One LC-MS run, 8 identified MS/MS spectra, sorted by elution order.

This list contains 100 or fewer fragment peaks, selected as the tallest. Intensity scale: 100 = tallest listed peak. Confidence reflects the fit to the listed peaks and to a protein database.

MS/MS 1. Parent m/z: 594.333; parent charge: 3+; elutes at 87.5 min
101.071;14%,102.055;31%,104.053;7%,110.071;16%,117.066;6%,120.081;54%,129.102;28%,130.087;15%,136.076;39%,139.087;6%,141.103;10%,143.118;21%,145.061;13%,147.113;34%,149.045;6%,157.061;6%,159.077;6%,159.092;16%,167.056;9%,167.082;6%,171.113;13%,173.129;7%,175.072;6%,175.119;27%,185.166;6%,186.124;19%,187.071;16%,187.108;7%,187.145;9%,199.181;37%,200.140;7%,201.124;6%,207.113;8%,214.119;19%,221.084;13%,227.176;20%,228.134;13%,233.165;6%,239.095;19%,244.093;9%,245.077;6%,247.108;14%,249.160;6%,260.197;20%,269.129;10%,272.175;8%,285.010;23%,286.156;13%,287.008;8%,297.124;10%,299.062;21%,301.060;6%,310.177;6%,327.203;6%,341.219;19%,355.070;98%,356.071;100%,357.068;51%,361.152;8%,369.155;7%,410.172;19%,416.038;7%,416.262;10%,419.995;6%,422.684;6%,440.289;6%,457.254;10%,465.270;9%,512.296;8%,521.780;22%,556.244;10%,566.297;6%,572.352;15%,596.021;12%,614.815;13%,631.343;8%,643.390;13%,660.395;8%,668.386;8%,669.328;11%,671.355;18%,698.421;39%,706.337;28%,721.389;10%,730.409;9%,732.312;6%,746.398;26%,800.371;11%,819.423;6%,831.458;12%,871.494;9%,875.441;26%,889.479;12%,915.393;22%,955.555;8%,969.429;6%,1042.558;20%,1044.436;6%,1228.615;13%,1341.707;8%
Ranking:
  IINVIGEPIDERGDLK	highly likely
Matched intensity: 20% | Observed mass: 1779.977 Da
Fragment assignments: [(147.113, "y1"), (260.197, "y2"), (1042.558, "y9"), (521.780, "y9++"), (1228.615, "y11"), (614.815, "y11++"), (1341.707, "y12"), (671.355, "y12++"), (227.176, "b2"), (341.219, "b3"), (440.289, "b4"), (129.102, "y1-H2O"), (130.087, "y1-NH3"), (199.181, "a2"), (102.055, "immonium E")]

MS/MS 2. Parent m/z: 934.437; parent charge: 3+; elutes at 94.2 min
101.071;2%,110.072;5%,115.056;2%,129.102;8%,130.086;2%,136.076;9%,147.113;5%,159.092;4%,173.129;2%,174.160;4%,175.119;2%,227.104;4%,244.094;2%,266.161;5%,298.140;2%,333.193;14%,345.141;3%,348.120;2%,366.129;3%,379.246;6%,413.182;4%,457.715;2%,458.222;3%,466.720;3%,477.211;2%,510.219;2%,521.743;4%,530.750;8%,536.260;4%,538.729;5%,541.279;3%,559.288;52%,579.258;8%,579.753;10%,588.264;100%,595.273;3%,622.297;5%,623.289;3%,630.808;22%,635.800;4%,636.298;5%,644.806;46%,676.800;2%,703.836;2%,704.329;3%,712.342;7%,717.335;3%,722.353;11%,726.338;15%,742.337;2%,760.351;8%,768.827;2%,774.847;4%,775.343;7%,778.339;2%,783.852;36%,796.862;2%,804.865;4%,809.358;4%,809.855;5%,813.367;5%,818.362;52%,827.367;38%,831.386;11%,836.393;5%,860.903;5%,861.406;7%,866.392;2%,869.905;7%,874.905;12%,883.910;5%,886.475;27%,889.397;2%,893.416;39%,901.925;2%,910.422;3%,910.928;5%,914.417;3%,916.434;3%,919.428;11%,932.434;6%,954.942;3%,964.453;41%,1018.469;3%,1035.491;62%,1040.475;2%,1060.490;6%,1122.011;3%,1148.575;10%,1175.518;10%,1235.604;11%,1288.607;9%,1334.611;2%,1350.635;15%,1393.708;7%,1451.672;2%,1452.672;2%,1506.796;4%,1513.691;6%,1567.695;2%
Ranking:
  VGGANHSHATQDLYDSIAAGNYPEWK	almost certain
Matched intensity: 82% | Observed mass: 2800.289 Da
Fragment assignments: [(147.113, "y1"), (333.193, "y2"), (559.288, "y4"), (722.353, "y5"), (836.393, "y6"), (893.416, "y7"), (964.453, "y8"), (1035.491, "y9"), (1148.575, "y10"), (1235.604, "y11"), (1350.635, "y12"), (1513.691, "y13"), (536.260, "b6"), (623.289, "b7"), (760.351, "b8"), (831.386, "b9"), (932.434, "b10"), (466.720, "b10++"), (1060.490, "b11"), (530.750, "b11++"), (1175.518, "b12"), (588.264, "b12++"), (1288.607, "b13"), (644.806, "b13++"), (1451.672, "b14"), (726.338, "b14++"), (783.852, "b15++"), (827.367, "b16++"), (883.910, "b17++"), (919.428, "b18++"), (954.942, "b19++"), (1040.475, "b21++"), (1122.011, "b22++"), (130.086, "y1-NH3"), (541.279, "y4-H2O"), (1018.469, "y9-NH3"), (742.337, "b8-H2O"), (914.417, "b10-H2O"), (457.715, "b10-H2O++"), (521.743, "b11-H2O++"), (579.258, "b12-H2O++"), (579.753, "b12-NH3++"), (635.800, "b13-H2O++"), (636.298, "b13-NH3++"), (717.335, "b14-H2O++"), (774.847, "b15-H2O++"), (775.343, "b15-NH3++"), (818.362, "b16-H2O++"), (874.905, "b17-H2O++"), (910.422, "b18-H2O++"), (129.102, "a2"), (227.104, "internal PE"), (244.094, "internal QD"), (345.141, "internal TQD"), (348.120, "internal YDS-H2O"), (366.129, "internal YDS"), (413.182, "internal PEW"), (458.222, "internal TQDL"), (101.071, "immonium Q"), (110.072, "immonium H"), (136.076, "immonium Y"), (159.092, "immonium W"), (910.928, "b18-H2O++ iso1"), (1452.672, "b14 iso1")]

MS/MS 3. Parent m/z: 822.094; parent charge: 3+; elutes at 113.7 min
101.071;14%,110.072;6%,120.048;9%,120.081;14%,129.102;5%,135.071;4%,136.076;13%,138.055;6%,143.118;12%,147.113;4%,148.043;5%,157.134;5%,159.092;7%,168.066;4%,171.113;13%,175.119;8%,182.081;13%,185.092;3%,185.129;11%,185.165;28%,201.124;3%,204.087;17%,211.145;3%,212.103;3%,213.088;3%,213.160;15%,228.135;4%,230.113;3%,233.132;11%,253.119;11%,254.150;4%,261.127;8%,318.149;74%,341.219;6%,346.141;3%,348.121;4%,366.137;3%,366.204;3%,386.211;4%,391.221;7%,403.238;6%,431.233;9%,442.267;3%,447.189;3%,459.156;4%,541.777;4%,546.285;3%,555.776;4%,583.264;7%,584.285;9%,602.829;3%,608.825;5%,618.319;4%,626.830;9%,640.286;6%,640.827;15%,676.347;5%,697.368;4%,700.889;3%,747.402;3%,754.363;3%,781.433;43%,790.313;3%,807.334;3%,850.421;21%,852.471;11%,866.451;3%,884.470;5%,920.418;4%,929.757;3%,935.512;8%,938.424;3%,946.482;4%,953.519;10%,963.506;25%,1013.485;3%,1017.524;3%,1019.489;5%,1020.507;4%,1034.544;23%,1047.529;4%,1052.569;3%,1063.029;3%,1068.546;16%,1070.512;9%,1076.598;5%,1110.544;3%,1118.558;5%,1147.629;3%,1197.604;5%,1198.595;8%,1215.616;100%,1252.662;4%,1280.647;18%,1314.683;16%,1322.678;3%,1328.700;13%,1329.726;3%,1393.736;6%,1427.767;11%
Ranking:
  LVQTMDYSVIVFDTAPTGHTLR	almost certain
Matched intensity: 40% | Observed mass: 2463.260 Da
Fragment assignments: [(175.119, "y1"), (781.433, "y7"), (391.221, "y7++"), (852.471, "y8"), (953.519, "y9"), (1068.546, "y10"), (1215.616, "y11"), (1314.683, "y12"), (1427.767, "y13"), (946.482, "y17++"), (213.160, "b2"), (341.219, "b3"), (442.267, "b4"), (938.424, "b8"), (935.512, "y9-H2O"), (1197.604, "y11-H2O"), (1198.595, "y11-NH3"), (920.418, "b8-H2O"), (1019.489, "b9-H2O"), (185.165, "a2"), (348.121, "internal TMD"), (101.071, "immonium Q"), (110.072, "immonium H"), (120.081, "immonium F"), (136.076, "immonium Y")]

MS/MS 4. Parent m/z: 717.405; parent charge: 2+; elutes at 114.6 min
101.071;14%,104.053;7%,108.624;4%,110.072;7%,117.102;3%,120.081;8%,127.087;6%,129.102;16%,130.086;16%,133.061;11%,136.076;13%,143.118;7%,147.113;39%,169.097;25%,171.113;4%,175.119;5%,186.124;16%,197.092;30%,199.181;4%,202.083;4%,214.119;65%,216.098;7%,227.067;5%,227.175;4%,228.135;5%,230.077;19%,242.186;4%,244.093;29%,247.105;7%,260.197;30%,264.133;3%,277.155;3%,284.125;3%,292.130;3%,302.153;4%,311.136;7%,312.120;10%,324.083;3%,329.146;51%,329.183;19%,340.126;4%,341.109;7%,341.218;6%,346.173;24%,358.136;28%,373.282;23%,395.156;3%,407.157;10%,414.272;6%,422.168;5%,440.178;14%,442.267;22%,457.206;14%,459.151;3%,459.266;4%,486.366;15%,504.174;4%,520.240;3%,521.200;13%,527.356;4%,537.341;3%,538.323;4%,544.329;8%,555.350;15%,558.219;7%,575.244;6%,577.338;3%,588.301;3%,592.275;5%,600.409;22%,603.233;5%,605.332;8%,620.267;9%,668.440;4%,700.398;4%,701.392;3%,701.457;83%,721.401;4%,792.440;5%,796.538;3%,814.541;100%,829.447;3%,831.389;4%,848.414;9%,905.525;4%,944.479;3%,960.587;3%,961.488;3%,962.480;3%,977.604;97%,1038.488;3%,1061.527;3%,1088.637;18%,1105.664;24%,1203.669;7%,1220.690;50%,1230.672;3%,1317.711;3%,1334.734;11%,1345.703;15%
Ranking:
  VNDQYLTNLLLK	almost certain
Matched intensity: 76% | Observed mass: 1432.795 Da
Fragment assignments: [(147.113, "y1"), (260.197, "y2"), (373.282, "y3"), (486.366, "y4"), (600.409, "y5"), (701.457, "y6"), (814.541, "y7"), (977.604, "y8"), (1105.664, "y9"), (1220.690, "y10"), (1334.734, "y11"), (214.119, "b2"), (329.146, "b3"), (457.206, "b4"), (620.267, "b5"), (1061.527, "b9"), (129.102, "y1-H2O"), (130.086, "y1-NH3"), (242.186, "y2-H2O"), (1088.637, "y9-NH3"), (544.329, "y9-H2O++"), (1203.669, "y10-NH3"), (1317.711, "y11-NH3"), (197.092, "b2-NH3"), (311.136, "b3-H2O"), (312.120, "b3-NH3"), (440.178, "b4-NH3"), (186.124, "a2"), (592.275, "a5"), (199.181, "internal LL-CO"), (202.083, "internal ND-CO"), (216.098, "internal TN"), (227.175, "internal LL"), (228.135, "internal NL"), (230.077, "internal ND"), (244.093, "internal DQ"), (264.133, "internal QY-CO"), (277.155, "internal YL"), (292.130, "internal QY"), (329.183, "internal LTN"), (341.218, "internal NLL"), (358.136, "internal NDQ"), (407.157, "internal DQY"), (442.267, "internal LTNL"), (520.240, "internal DQYL"), (521.200, "internal NDQY"), (101.071, "immonium Q"), (136.076, "immonium Y")]

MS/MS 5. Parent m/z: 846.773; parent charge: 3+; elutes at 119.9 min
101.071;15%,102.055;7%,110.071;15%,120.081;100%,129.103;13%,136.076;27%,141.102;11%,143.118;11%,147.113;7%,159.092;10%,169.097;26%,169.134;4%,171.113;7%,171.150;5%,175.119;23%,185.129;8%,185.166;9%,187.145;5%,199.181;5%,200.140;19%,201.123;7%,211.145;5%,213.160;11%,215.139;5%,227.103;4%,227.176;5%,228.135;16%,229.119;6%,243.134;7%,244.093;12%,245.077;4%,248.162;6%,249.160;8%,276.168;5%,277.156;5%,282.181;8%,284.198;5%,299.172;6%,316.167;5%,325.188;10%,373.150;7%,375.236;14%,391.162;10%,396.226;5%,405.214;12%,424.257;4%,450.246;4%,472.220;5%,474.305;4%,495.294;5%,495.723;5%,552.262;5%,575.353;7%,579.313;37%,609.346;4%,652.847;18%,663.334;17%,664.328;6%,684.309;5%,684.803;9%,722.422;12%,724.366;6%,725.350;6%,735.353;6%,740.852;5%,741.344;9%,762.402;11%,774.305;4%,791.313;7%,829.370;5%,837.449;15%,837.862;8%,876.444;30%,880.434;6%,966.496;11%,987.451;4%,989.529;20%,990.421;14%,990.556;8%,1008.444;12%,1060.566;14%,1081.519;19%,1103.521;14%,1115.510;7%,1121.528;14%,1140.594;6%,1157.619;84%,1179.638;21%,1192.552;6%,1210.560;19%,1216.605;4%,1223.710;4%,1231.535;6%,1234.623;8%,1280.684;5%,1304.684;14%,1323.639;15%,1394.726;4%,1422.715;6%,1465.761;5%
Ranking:
  LYQMQESGALLFPAINVNDSVTK	almost certain
Matched intensity: 56% | Observed mass: 2537.297 Da
Fragment assignments: [(147.113, "y1"), (248.162, "y2"), (663.334, "y6"), (762.402, "y7"), (876.444, "y8"), (989.529, "y9"), (1060.566, "y10"), (1157.619, "y11"), (579.313, "y11++"), (1304.684, "y12"), (652.847, "y12++"), (277.156, "b2"), (405.214, "b3"), (1008.444, "b9"), (1121.528, "b10"), (1234.623, "b11"), (129.103, "y1-H2O"), (1140.594, "y11-NH3"), (1103.521, "b10-H2O"), (1216.605, "b11-H2O"), (249.160, "a2"), (141.102, "internal PA-CO"), (169.097, "internal PA"), (185.129, "internal AL"), (199.181, "internal LL-CO"), (200.140, "internal IN-CO"), (201.123, "internal VT"), (227.176, "internal LL"), (228.135, "internal IN"), (282.181, "internal PAI"), (299.172, "internal AIN"), (316.167, "internal FPA"), (396.226, "internal PAIN"), (495.294, "internal PAINV"), (101.071, "immonium Q"), (102.055, "immonium E"), (120.081, "immonium F"), (136.076, "immonium Y")]

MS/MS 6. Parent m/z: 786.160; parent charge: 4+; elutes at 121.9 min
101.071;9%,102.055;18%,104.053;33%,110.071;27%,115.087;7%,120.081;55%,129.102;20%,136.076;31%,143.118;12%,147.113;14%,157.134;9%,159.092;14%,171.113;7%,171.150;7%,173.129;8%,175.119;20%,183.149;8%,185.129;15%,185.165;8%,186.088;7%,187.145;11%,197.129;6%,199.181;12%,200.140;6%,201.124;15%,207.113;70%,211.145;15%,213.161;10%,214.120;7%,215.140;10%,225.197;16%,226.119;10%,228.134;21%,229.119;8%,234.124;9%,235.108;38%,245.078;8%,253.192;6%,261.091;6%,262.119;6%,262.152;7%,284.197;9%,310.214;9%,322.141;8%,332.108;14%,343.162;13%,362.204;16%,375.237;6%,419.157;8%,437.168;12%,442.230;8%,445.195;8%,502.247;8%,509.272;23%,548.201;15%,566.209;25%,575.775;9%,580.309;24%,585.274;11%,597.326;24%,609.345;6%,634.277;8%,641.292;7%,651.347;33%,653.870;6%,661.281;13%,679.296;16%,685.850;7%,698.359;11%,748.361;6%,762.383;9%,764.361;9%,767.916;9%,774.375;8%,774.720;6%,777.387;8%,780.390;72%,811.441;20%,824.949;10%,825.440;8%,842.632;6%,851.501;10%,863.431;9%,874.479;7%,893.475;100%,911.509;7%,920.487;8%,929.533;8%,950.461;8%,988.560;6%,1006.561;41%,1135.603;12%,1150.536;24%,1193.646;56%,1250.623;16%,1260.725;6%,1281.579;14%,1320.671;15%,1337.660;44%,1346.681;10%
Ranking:
  KGGAFTGEVSAEM[+15.9949]LVNLDIPWVILGHSER	highly likely
Matched intensity: 32% | Observed mass: 3140.611 Da
Fragment assignments: [(175.119, "y1"), (585.274, "y5"), (698.359, "y6"), (811.441, "y7"), (1193.646, "y10"), (597.326, "y10++"), (653.870, "y11++"), (767.916, "y13++"), (824.949, "y14++"), (874.479, "y15++"), (748.361, "b8"), (1281.579, "b13"), (641.292, "b13++"), (893.475, "y8-NH3"), (226.119, "b3-NH3"), (186.088, "internal GGA"), (284.197, "internal ILG"), (343.162, "internal NLD"), (442.230, "internal VNLD"), (102.055, "immonium E"), (104.053, "immonium M"), (110.071, "immonium H"), (120.081, "immonium F"), (159.092, "immonium W")]

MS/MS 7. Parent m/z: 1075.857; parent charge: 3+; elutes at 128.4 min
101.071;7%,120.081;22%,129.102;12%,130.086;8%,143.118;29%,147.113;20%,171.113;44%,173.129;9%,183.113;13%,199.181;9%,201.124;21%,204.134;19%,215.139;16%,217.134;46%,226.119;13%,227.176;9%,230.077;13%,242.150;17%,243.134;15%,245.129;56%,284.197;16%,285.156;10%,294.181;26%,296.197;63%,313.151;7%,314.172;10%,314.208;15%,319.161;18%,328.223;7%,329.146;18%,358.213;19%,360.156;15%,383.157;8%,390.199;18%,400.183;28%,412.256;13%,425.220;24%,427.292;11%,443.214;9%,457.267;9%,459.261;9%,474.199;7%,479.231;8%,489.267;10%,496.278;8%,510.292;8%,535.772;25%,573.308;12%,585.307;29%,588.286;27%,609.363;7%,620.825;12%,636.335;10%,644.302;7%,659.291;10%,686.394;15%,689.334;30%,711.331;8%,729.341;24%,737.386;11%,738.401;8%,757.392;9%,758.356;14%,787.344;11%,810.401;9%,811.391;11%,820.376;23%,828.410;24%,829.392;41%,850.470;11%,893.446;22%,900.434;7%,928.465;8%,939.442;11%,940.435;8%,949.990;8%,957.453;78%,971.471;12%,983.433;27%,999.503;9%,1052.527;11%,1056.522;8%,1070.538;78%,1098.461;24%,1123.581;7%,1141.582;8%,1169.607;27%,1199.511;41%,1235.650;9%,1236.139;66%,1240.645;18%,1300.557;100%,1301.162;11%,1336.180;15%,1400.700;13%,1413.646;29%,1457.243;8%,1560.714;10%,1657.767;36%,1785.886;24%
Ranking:
  VALQSDDVELVAVNDPFITTDYMTYMFK	almost certain
Matched intensity: 62% | Observed mass: 3224.549 Da
Fragment assignments: [(147.113, "y1"), (294.181, "y2"), (425.220, "y3"), (588.286, "y4"), (689.334, "y5"), (820.376, "y6"), (983.433, "y7"), (1098.461, "y8"), (1199.511, "y9"), (1300.557, "y10"), (1413.646, "y11"), (1560.714, "y12"), (1657.767, "y13"), (829.392, "y13++"), (171.113, "b2"), (284.197, "b3"), (412.256, "b4"), (729.341, "b7"), (828.410, "b8"), (957.453, "b9"), (1070.538, "b10"), (1169.607, "b11"), (1240.645, "b12"), (129.102, "y1-H2O"), (130.086, "y1-NH3"), (711.331, "b7-H2O"), (810.401, "b8-H2O"), (811.391, "b8-NH3"), (939.442, "b9-H2O"), (940.435, "b9-NH3"), (1052.527, "b10-H2O"), (143.118, "a2"), (215.139, "internal IT"), (217.134, "internal PF-CO"), (230.077, "internal ND"), (242.150, "internal LQ"), (243.134, "internal EL"), (245.129, "internal PF"), (285.156, "internal AVN"), (329.146, "internal VND"), (358.213, "internal PFI"), (360.156, "internal DPF"), (400.183, "internal AVND"), (459.261, "internal PFIT"), (474.199, "internal NDPF"), (101.071, "immonium Q"), (120.081, "immonium F")]

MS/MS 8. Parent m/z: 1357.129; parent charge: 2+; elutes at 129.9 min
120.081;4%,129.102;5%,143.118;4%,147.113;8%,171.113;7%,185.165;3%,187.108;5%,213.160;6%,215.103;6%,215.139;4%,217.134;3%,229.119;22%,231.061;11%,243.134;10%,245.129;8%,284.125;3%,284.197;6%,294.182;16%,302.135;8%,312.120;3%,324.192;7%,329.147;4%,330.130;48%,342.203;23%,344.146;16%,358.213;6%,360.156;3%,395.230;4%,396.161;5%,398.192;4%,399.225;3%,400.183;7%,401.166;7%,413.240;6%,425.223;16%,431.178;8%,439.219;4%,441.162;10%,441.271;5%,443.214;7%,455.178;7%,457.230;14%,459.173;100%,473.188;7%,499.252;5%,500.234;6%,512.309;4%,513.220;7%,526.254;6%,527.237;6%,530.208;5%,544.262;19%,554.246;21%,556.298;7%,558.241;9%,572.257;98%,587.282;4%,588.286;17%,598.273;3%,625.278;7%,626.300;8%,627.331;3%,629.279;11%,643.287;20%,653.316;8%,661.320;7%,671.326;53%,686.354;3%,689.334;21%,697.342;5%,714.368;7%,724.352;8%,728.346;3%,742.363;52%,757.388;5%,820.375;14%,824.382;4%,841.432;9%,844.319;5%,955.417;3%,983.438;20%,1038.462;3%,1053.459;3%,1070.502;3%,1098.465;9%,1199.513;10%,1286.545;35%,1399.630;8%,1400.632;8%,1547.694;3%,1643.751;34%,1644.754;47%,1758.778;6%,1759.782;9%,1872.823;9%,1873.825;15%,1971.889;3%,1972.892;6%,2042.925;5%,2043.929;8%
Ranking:
  DDVELVAVNDPFISTDYMTYMFK	almost certain
Matched intensity: 83% | Observed mass: 2712.243 Da
Fragment assignments: [(147.113, "y1"), (294.182, "y2"), (425.223, "y3"), (588.286, "y4"), (689.334, "y5"), (820.375, "y6"), (983.438, "y7"), (1098.465, "y8"), (1199.513, "y9"), (1286.545, "y10"), (1399.630, "y11"), (1643.751, "y13"), (1758.778, "y14"), (1872.823, "y15"), (1971.889, "y16"), (2042.925, "y17"), (231.061, "b2"), (330.130, "b3"), (459.173, "b4"), (572.257, "b5"), (671.326, "b6"), (742.363, "b7"), (841.432, "b8"), (1070.502, "b10"), (129.102, "y1-H2O"), (312.120, "b3-H2O"), (441.162, "b4-H2O"), (554.246, "b5-H2O"), (653.316, "b6-H2O"), (724.352, "b7-H2O"), (302.135, "a3"), (431.178, "a4"), (544.262, "a5"), (714.368, "a7"), (143.118, "internal VA-CO"), (171.113, "internal VA"), (185.165, "internal LV-CO"), (187.108, "internal DV-CO"), (213.160, "internal LV"), (215.103, "internal DV"), (215.139, "internal EL-CO"), (217.134, "internal PF-CO"), (229.119, "internal VE"), (243.134, "internal EL"), (245.129, "internal PF"), (284.197, "internal LVA"), (324.192, "internal VEL-H2O"), (329.147, "internal VND"), (342.203, "internal VEL"), (344.146, "internal DVE"), (358.213, "internal PFI"), (360.156, "internal DPF"), (396.161, "internal YMT"), (400.183, "internal AVND"), (413.240, "internal ELVA"), (441.271, "internal VELV"), (457.230, "internal DVEL"), (661.320, "internal PFISTD"), (120.081, "immonium F"), (1400.632, "y11 iso1"), (1644.754, "y13 iso1"), (1759.782, "y14 iso1"), (1873.825, "y15 iso1"), (1972.892, "y16 iso1"), (2043.929, "y17 iso1")]

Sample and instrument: Sample details: organism: Phelipanche ramosa; material: seeds. Protein digestion was performed with trypsin. Acquired on Orbitrap Exploris 240 with HCD.